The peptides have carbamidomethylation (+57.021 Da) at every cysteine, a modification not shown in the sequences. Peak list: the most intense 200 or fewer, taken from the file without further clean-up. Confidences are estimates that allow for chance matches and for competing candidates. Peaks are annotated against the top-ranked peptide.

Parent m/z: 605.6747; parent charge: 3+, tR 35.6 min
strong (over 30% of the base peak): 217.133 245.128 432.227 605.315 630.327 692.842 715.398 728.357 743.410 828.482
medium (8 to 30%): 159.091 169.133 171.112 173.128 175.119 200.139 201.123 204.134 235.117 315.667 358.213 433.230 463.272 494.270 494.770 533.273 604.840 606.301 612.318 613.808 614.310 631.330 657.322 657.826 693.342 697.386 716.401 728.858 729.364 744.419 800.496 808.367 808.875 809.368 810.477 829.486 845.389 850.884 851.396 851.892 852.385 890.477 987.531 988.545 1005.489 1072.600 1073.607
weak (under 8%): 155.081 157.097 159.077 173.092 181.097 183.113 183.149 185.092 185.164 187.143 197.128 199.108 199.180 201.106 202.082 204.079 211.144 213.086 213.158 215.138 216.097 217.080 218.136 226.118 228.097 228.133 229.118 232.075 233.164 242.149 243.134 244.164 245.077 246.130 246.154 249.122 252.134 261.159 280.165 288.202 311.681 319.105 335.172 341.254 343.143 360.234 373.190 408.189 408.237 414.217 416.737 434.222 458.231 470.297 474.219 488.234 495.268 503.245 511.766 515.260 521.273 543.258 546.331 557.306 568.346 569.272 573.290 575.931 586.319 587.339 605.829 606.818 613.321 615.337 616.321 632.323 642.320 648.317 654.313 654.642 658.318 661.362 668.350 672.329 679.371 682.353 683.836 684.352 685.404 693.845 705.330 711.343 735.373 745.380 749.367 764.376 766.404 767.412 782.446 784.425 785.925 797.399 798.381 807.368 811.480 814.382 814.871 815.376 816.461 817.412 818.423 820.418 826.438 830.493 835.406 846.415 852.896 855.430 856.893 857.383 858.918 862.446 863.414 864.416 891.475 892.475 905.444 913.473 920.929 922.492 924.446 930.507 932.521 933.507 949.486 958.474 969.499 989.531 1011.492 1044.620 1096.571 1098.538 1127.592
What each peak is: y2 +GK (204.134), y3 +M (335.172), y4 +P (432.227), y5 +T (533.273), y6 +P (630.327), y6(2+) (315.667), y7 +L (743.410), y8 +F (890.477), y9 +P (987.531), y9(2+) (494.270), b3 +KLV (341.254), b4 +E (470.297), b7 +STG (715.398), b8 +I (828.482), b9(2+) +P (463.272), b10 +F (1072.600), y4-H2O (414.217), y5-H2O (515.260), y6-H2O (612.318), b7-H2O (697.386), b8-H2O (810.477), b16-NH3(2+) (826.438), int(TG) (159.077), int(GI) (171.112), int(PT-H2O) (181.097), int(IP-CO) (183.149), int(LV-CO) (185.164), int(PT) (199.108), int(VE-CO) (201.123), int(IP) (211.144), int(LV) (213.158), int(ES) (217.080), int(PF-CO) (217.133), int(VE) (229.118), int(FL-CO) (233.164), int(PF) (245.128), int(FL) (261.159), int(IPF) (358.213), int(PF-CO) isotope (218.136), int(PF) isotope (246.130), y4 isotope (433.230), y9(2+) isotope (494.770), y9(2+) 2nd isotope (495.268), y6-H2O isotope (613.321), y6 isotope (631.330), b7 isotope (716.401), y7 isotope (744.419), b8-H2O isotope (811.480), b8 isotope (829.486), b8 2nd isotope (830.493), y8 isotope (891.475), y8 2nd isotope (892.475), b10 isotope (1073.607)
Top hit: KLVESTGIPFLPTPMGK - secure, 99%
Monoisotopic mass: 1814.0012 Da | Mass error: +0.6 ppm | Cleavages seen: 11 of 16 | Observed mass: 1814.002 Da | Residues whose order the peaks leave open: K1-V3, S5-G7, G16-K17

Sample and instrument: Material from Nicotiana benthamiana was analysed. Sample conditions: material: leaf; treatment: vehicle (DMSO). Protease used: trypsin. Acquired on Q Exactive with HCD.